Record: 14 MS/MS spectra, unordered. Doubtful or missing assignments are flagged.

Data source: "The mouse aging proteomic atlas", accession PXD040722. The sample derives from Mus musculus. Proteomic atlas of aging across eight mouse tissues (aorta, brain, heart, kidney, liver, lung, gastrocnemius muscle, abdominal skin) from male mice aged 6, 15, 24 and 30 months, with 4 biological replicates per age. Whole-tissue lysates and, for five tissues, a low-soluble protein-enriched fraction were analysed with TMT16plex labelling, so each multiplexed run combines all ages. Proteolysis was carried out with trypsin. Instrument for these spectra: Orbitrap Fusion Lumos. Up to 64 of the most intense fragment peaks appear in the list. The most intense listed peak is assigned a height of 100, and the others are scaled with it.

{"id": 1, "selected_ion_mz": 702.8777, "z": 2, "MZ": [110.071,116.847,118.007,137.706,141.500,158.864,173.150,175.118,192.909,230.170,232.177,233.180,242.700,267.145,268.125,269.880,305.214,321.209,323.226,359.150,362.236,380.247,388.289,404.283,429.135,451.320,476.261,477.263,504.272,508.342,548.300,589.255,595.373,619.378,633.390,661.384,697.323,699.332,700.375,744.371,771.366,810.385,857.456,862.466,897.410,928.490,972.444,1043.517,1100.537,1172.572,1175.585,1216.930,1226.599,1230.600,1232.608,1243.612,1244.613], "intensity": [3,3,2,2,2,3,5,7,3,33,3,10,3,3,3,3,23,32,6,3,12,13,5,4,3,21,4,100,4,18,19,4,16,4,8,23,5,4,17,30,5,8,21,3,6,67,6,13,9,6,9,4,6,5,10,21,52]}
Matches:
1. [+304.2071]-GN[+0.9840]AIC[+45.9877]SGK[+304.2071], 90%
Precursor neutral mass: 1403.741 Da
Identified fragments: b2 at 477.263; y6 at 928.490; y4 at 744.371; whole tag at 305.214; b4 at 661.384; y1 at 451.320; y5 at 857.456; b3 at 548.300; y2 at 508.342; y3 at 595.373; y7 at 1043.517; b1 at 362.236; b5 at 810.385; a4 at 633.390; b6 at 897.410

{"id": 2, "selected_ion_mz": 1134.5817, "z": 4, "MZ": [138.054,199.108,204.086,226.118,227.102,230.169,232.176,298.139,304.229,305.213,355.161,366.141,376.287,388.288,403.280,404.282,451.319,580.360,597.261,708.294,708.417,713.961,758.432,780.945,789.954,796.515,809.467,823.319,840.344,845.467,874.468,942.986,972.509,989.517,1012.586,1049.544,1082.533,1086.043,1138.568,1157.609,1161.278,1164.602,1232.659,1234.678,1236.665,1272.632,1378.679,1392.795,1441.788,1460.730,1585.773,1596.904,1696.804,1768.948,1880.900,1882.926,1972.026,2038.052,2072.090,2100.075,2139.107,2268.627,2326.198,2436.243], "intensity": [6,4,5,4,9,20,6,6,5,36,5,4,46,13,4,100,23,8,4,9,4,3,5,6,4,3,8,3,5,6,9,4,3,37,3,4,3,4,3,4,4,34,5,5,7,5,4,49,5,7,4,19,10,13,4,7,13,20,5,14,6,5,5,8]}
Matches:
1. [+304.2071]-VPQESK[+304.2071]DPAEGN[-17.0265]GAQPEATPGDGDK[+304.2071]PEETQEK[+304.2071], 65%
2. [+304.2071]-VPQESK[+304.2071]DPAEGNGAQ[-17.0265]PEATPGDGDK[+304.2071]PEETQEK[+304.2071], 5%
Positional isomers that this scan does not fully resolve.
Precursor neutral mass: 4534.298 Da
Identified fragments, assuming the first: b1 at 404.282; b7 at 1392.795; a1 at 376.287; internal-PQESK[+304.2071]D at 989.517; whole tag at 305.213; y7 at 1164.602; y1 at 451.319; y13 at 2038.052; y8 at 1596.904; b15 at 2100.075; b14 at 1972.026; y10 at 1768.948; internal-PE at 227.102; y4 at 809.467; y17 at 2436.243; y2 at 580.360; internal-PAE at 298.139; b9++ at 780.945; b5 at 845.467; y14 at 2139.107; internal-PQE at 355.161; a15 at 2072.090; b4 at 758.432; y3 at 708.417; internal-TP at 199.108; y6-H2O at 1049.544; internal-PQ at 226.118; y8-H2O++ at 789.954

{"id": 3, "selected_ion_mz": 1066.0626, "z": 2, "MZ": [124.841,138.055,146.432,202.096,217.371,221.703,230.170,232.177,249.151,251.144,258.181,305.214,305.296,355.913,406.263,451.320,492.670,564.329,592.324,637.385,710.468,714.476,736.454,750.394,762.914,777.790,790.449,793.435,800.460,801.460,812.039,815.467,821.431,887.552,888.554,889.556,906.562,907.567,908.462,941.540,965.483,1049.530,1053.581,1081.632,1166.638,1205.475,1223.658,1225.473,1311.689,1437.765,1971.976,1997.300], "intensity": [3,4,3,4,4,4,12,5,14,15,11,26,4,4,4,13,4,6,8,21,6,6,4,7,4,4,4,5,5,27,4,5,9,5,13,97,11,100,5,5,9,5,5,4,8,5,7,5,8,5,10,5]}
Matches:
1. [+304.2071]-TGETGASGP[+15.9949]P[+15.9949]GFVGEK[+304.2071], 75%
Precursor neutral mass: 2130.111 Da
Identified fragments: whole tag at 305.214; y3 at 637.385; y1 at 451.320; b8 at 965.483; b6 at 821.431; y8 at 1166.638; b3 at 592.324; y9 at 1223.658; b5 at 750.394; a3 at 564.329; b7 at 908.462; a6 at 793.435; y7 at 1053.581; b1 at 406.263; y4 at 736.454

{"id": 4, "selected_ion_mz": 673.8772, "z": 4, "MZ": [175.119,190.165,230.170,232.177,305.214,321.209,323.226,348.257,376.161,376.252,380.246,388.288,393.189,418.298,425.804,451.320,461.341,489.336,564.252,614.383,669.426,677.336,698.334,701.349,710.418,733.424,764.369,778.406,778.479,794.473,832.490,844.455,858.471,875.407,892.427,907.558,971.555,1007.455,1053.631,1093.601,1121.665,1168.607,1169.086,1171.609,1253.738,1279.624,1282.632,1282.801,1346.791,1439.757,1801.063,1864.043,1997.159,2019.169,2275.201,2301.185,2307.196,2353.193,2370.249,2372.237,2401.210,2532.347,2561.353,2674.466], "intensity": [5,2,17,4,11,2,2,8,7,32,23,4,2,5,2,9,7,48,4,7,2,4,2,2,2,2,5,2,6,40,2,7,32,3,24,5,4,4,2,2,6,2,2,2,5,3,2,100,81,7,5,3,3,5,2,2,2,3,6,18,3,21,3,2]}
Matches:
1. [+304.2071]-LK[+304.2071]NSSDK[+304.2071]DQSLGNW[+31.9898]R, 40%
Precursor neutral mass: 2691.480 Da
Identified fragments: y7 at 892.427; whole tag at 305.214; y9 at 1439.757; y2-NH3 at 376.161; b1 at 418.298; b8 at 1801.063; y1 at 175.119; y6 at 764.369; b6 at 1253.738; y8 at 1007.455; y4 at 564.252; y5 at 677.336; y7-NH3 at 875.407; b11+++ at 710.418; b2++ at 425.804; y14 at 2275.201; y2 at 393.189

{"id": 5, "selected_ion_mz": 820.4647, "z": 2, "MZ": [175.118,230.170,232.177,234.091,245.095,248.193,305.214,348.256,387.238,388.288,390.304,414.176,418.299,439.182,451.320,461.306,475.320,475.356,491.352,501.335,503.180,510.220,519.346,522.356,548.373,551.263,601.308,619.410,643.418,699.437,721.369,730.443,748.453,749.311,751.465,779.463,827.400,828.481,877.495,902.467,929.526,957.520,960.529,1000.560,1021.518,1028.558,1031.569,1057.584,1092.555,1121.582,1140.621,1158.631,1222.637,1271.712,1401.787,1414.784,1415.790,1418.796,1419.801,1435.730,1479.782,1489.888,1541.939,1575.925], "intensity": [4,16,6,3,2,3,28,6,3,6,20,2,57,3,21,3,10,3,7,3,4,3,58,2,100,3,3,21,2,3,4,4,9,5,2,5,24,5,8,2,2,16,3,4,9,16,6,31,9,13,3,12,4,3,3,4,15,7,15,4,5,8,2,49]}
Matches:
1. [+304.2071]-LTPM[+15.9949]EEAPK[+304.2071], 85%
2. [+304.2071]-LTP[+15.9949]MEEAPK[+304.2071], 15%
Positional isomers that this scan does not fully resolve.
Mods: a TMTpro tag on the N-terminus, oxidation on M4 and a TMTpro tag on K9; Monoisotopic mass: 1638.9148 Da; Bonds covered: 7 of 8; Precursor neutral mass: 1638.915 Da; Specificity: one end was not made by the enzyme; Stretches of unproven order: P3-M4
Identified fragments, assuming the first: y2 at 548.373; b2 at 519.346; b1 at 418.299; y7-CH4SO at 1057.584; whole tag at 305.214; y3 at 619.410; y1 at 451.320; a1 at 390.304; b7-CH4SO at 1028.558; b6-CH4SO at 957.520; y7 at 1121.582; y8-CH4SO at 1158.631; b6 at 1021.518; b7 at 1092.555; y4 at 748.453; y5 at 877.495; a2 at 491.352; b5-CH4SO at 828.481; y8 at 1222.637; y4-H2O at 730.443; internal-PM[+15.9949]EE at 503.180; y6-CH4SO at 960.529; b2-H2O at 501.335; b4-CH4SO at 699.437; internal-PM[+15.9949] at 245.095

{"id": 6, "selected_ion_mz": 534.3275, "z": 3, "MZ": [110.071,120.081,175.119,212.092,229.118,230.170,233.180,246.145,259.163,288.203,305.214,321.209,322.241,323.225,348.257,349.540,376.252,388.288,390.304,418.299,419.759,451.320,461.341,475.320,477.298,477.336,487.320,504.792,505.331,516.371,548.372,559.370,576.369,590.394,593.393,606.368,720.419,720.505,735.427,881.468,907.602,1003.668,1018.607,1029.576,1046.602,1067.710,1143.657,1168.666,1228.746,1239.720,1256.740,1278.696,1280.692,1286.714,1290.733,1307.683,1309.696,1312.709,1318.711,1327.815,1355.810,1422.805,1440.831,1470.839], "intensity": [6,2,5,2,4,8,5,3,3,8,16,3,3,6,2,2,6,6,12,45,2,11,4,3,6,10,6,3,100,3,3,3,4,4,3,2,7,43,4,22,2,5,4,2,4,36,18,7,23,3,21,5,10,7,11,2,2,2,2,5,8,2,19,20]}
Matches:
1. [+304.2071]-ATVW[+3.9949]DLRK[+304.2071], 90%
Mods: a TMTpro tag on the N-terminus, oxidation to kynurenine on W4 and a TMTpro tag on K8; Monoisotopic mass: 1599.9594 Da; Bonds covered: 5 of 7; Precursor neutral mass: 1599.961 Da; Stretches of unproven order: W4-D5, L6-R7
Identified fragments: y3 at 720.505; b5 at 881.468; whole tag at 305.214; y1 at 451.320; b2 at 477.298; b1 at 376.252; b3 at 576.369; y2-NH3 at 590.394; a3 at 548.372; y5-NH3++ at 504.792; a1 at 348.257

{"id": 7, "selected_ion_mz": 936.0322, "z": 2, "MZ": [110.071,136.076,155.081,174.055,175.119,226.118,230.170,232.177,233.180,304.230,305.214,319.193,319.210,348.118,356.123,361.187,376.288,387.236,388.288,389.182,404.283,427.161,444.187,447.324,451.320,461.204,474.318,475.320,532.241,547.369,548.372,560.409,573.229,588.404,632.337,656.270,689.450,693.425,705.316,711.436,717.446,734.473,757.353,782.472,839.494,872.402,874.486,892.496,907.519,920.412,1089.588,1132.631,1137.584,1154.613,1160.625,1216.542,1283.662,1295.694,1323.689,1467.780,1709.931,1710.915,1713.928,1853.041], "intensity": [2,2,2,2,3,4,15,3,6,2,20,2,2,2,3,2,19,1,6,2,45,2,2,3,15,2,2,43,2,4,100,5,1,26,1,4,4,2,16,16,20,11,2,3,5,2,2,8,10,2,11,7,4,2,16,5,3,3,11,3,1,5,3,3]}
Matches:
1. [+304.2071]-VAIEW[+31.9898]PGAYPK[+304.2071], 90%
Mods: a TMTpro tag on the N-terminus, dioxidation on W5 and a TMTpro tag on K11; Monoisotopic mass: 1870.0486 Da; Bonds covered: 9 of 10; Precursor neutral mass: 1870.050 Da; Stretches of unproven order: W5-P6
Identified fragments: y2 at 548.372; b1 at 404.283; b2 at 475.320; b3 at 588.404; whole tag at 305.214; b4 at 717.446; a1 at 376.288; b8 at 1160.625; y3 at 711.436; y1 at 451.320; b9 at 1323.689; b7 at 1089.588; a8 at 1132.631; a3 at 560.409; y5 at 839.494; y7-NH3 at 1137.584; internal-PGA at 226.118; a4 at 689.450; a9 at 1295.694; y4 at 782.472; y8 at 1283.662; a2 at 447.324; y10 at 1467.780; y7 at 1154.613; imm. Y at 136.076; internal-W[+31.9898]PGA at 444.187; internal-IEW[+31.9898] at 461.204; internal-EW[+31.9898] at 348.118; internal-AIEW[+31.9898] at 532.241; internal-PGAY at 389.182; y3-H2O at 693.425; internal-PG at 155.081

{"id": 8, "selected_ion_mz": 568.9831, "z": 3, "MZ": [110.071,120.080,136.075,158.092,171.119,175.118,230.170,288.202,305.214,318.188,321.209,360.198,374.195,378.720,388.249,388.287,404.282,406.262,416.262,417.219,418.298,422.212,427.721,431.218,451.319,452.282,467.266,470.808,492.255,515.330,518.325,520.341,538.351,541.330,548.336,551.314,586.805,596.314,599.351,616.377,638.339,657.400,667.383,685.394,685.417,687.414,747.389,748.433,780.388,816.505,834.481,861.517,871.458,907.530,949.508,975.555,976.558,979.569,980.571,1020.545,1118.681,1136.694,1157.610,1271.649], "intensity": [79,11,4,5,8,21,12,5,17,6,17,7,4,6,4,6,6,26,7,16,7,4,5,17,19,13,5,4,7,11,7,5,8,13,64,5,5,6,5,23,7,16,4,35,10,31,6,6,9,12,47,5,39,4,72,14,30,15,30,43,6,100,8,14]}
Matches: unassigned
Precursor neutral mass: 1703.927 Da

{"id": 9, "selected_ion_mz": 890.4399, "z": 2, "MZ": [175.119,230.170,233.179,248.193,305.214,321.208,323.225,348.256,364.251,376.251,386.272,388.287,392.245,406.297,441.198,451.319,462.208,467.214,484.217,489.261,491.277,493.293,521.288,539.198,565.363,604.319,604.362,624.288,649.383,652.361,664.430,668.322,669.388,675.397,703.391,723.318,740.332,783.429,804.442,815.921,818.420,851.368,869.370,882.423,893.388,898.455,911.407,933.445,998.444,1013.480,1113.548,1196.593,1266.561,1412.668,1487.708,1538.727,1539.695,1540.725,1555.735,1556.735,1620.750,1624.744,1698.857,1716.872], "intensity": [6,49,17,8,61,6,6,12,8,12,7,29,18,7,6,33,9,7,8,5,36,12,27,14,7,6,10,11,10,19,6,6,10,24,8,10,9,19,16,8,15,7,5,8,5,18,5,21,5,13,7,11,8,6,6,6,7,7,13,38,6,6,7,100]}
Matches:
1. [+304.2071]-SEM[+15.9949]VDDNW[+31.9898]K[+304.2071], 90%
Mods: a TMTpro tag on the N-terminus, oxidation on M3, dioxidation on W8 and a TMTpro tag on K9; Monoisotopic mass: 1778.8642 Da; Bonds covered: 8 of 8; Precursor neutral mass: 1778.865 Da; Stretches of unproven order: none
Identified fragments: whole tag at 305.214; y1 at 451.319; b2 at 521.288; b6-CH4SO at 933.445; y2-NH3 at 652.361; y3 at 783.429; y4 at 898.455; b1 at 392.245; b5-CH4SO at 818.420; y5 at 1013.480; a2 at 493.293; y2 at 669.388; a1 at 364.251; b5 at 882.423; b4-CH4SO at 703.391; b3 at 668.322

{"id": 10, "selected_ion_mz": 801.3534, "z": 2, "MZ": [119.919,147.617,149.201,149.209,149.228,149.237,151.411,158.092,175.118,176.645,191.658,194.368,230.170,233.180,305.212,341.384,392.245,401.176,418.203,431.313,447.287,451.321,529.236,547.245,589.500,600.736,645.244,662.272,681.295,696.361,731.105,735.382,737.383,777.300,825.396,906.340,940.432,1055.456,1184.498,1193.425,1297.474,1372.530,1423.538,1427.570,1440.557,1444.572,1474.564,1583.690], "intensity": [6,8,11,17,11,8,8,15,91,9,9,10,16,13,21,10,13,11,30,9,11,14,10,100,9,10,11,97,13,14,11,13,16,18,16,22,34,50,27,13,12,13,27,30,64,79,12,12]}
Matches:
1. [+304.2071]-SNW[+3.9949]EDDEQDR, 90%
Mods: a TMTpro tag on the N-terminus and oxidation to kynurenine on W3; Monoisotopic mass: 1600.6926 Da; Bonds covered: 7 of 9; Precursor neutral mass: 1600.692 Da; Stretches of unproven order: N2-W3, Q8-D9
Identified fragments: y4 at 547.245; y5 at 662.272; y1 at 175.118; b6 at 1055.456; b5 at 940.432; y3 at 418.203; b9 at 1427.570; b7 at 1184.498; y7 at 906.340; whole tag at 305.212; y6 at 777.300; b4 at 825.396; y1-NH3 at 158.092; b3 at 696.361; y9-NH3 at 1193.425; b1 at 392.245; y5-NH3 at 645.244; y3-NH3 at 401.176; y4-H2O at 529.236

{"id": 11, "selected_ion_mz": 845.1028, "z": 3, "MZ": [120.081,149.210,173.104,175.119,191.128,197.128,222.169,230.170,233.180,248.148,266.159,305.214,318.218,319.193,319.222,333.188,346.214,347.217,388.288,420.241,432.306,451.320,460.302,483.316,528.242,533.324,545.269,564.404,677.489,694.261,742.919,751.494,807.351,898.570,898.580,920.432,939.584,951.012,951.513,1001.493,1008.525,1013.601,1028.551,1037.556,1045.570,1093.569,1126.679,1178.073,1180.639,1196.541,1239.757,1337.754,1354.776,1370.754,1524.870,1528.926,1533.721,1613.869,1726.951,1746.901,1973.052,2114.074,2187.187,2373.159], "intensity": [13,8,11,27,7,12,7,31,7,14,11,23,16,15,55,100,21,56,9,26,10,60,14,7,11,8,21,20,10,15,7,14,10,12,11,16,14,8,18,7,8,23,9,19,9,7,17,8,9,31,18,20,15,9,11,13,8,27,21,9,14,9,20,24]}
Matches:
1. [+304.2071]-N[+0.9840]LK[+304.2071]QEDFELLC[+45.9877]PDGTR, 90%
Precursor neutral mass: 2532.287 Da
Identified fragments: y3 at 333.188; y10 at 1196.541; y1 at 175.119; b8 at 1613.869; b1 at 420.241; whole tag at 305.214; b9 at 1726.951; y5 at 545.269; b6 at 1337.754; y8 at 920.432; y6 at 694.261; imm. F at 120.081; y5-NH3 at 528.242; y7 at 807.351; y15 at 2114.074; b2 at 533.324; b7++ at 742.919; b3++ at 483.316

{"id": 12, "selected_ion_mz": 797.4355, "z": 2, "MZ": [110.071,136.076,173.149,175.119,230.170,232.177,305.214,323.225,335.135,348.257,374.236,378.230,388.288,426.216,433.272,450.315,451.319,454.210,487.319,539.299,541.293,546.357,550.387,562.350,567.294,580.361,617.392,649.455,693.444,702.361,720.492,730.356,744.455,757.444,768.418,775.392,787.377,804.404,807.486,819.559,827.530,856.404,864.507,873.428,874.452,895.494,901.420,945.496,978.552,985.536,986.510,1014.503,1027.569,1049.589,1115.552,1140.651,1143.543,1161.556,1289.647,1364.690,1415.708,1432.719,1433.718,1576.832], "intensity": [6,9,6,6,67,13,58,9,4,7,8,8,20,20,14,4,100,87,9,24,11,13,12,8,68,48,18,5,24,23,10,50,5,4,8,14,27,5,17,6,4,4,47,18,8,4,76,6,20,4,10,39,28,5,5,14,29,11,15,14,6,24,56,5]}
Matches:
1. [+304.2071]-C[+45.9877]LYGNIEK[+304.2071], 90%
Precursor neutral mass: 1592.856 Da
Identified fragments: y1 at 451.319; b1 at 454.210; b5 at 901.420; b2 at 567.294; whole tag at 305.214; b3 at 730.356; y2 at 580.361; y5 at 864.507; b6 at 1014.503; b7 at 1143.543; y6 at 1027.569; b4 at 787.377; a2 at 539.299; y3 at 693.444; a3 at 702.361; a1 at 426.216; a5 at 873.428; y4 at 807.486; y7 at 1140.651; a6 at 986.510; imm. Y at 136.076; y2-H2O at 562.350; a7 at 1115.552; internal-YGN at 335.135

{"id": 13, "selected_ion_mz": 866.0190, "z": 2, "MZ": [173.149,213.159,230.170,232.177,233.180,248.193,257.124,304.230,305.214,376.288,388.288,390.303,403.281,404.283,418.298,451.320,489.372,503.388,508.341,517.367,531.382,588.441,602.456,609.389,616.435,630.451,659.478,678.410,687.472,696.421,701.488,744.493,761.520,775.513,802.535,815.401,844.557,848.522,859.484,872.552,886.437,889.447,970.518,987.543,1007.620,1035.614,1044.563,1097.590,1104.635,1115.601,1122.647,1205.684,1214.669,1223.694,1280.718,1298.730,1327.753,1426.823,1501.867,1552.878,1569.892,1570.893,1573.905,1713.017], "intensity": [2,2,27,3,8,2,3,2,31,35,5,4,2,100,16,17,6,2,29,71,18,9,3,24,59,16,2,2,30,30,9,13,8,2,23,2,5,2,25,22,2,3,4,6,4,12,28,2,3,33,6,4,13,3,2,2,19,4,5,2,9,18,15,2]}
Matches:
1. [+304.2071]-VLVAGQYSTGK[+304.2071], 99%
Mods: a TMTpro tag on the N-terminus and a TMTpro tag on K11; Monoisotopic mass: 1730.0224 Da; Bonds covered: 10 of 10; Precursor neutral mass: 1730.023 Da; Specificity: one end was not made by the enzyme; Stretches of unproven order: none
Identified fragments: b1 at 404.283; b2 at 517.367; b3 at 616.435; a1 at 376.288; y8 at 1115.601; whole tag at 305.214; b4 at 687.472; y4 at 696.421; y2 at 508.341; y7 at 1044.563; y5 at 859.484; y3 at 609.389; b6 at 872.552; y10 at 1327.753; y1 at 451.320; y9 at 1214.669; b5 at 744.493; b7 at 1035.614; a3 at 588.441; a2 at 489.372; b8 at 1122.647; y6 at 987.543; a6 at 844.557; a7 at 1007.620; y6-NH3 at 970.518; b9-H2O at 1205.684; b9 at 1223.694; internal-AGQ at 257.124; b8-H2O at 1104.635; b10 at 1280.718; internal-LV at 213.159; y8-H2O at 1097.590; a4 at 659.478; y4-H2O at 678.410

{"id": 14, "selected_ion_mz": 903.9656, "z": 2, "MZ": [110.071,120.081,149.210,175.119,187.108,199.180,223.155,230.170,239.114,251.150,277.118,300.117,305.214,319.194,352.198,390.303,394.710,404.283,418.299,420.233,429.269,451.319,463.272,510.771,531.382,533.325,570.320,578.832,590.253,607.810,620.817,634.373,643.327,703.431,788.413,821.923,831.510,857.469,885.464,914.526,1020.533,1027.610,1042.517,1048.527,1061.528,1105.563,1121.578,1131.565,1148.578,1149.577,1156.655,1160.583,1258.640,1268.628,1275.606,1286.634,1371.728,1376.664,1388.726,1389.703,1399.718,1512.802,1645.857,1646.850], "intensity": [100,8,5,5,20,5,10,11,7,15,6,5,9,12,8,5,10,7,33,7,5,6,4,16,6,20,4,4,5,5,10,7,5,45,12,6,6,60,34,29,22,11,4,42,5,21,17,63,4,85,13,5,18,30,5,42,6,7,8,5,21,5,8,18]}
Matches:
1. [+304.2071]-LDTN[-17.0265]GPYTHLIEF, 75%
Precursor neutral mass: 1805.917 Da
Identified fragments: imm. H at 110.071; b8 at 1149.577; b8-H2O at 1131.565; a6 at 857.469; b9 at 1286.634; b7 at 1048.527; b6 at 885.464; b1 at 418.299; b9-H2O at 1268.628; a7 at 1020.533; b10 at 1399.718; b2 at 533.325; a9 at 1258.640; a8 at 1121.578; internal-HL at 251.150; b5 at 788.413; internal-HL-CO at 223.155; whole tag at 305.214; internal-THL at 352.198; imm. F at 120.081; internal-TH at 239.114; b3 at 634.373; a10 at 1371.728; y2-H2O at 277.118; b11 at 1512.802; a1 at 390.303